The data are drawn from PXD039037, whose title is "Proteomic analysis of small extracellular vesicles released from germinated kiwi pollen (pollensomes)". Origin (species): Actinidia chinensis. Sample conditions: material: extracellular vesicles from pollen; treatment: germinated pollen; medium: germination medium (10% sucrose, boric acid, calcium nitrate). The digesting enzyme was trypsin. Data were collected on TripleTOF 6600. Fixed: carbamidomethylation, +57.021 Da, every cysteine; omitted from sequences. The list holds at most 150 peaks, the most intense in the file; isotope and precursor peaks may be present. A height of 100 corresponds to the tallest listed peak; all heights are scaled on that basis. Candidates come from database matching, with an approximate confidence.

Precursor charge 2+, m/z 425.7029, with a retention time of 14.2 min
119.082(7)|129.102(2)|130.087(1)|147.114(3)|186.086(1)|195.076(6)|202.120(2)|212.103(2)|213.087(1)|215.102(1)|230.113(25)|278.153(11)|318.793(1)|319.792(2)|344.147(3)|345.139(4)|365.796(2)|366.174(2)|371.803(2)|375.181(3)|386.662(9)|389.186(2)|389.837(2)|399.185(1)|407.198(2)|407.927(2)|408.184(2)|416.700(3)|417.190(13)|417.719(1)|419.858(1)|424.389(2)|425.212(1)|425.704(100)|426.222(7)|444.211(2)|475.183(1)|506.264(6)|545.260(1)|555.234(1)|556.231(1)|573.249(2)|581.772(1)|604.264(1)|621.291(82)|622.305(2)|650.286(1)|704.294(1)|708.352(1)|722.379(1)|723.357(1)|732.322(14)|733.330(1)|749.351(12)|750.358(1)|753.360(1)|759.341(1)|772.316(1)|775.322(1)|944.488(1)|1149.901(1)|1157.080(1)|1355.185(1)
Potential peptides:
* TQDVEMK - secure, 99%
PTMs: none | Matched intensity: 84% | Observed mass: 849.391 Da | Order not shown by the fragments: none
Explained peaks: 147.114 y1; 278.153 y2; 407.198 y3; 506.264 y4; 621.291 y5; 749.351 y6; 375.181 y6 2+; 230.113 b2; 345.139 b3; 444.211 b4; 573.249 b5; 704.294 b6; 129.102 y1-H2O; 130.087 y1-NH3; 389.186 y3-H2O; 604.264 y5-NH3; 732.322 y6-NH3; 366.174 y6-H2O 2+; 212.103 b2-H2O; 213.087 b2-NH3; 555.234 b5-H2O; 556.231 b5-NH3; 202.120 a2; 545.260 a5; 416.700 precursor-H2O 2+; 417.190 precursor-NH3 2+; 425.704 precursor 2+; 215.102 int(DV); 344.147 int(DVE); 475.183 int(DVEM); 733.330 y6-NH3 iso1; 750.358 y6 iso1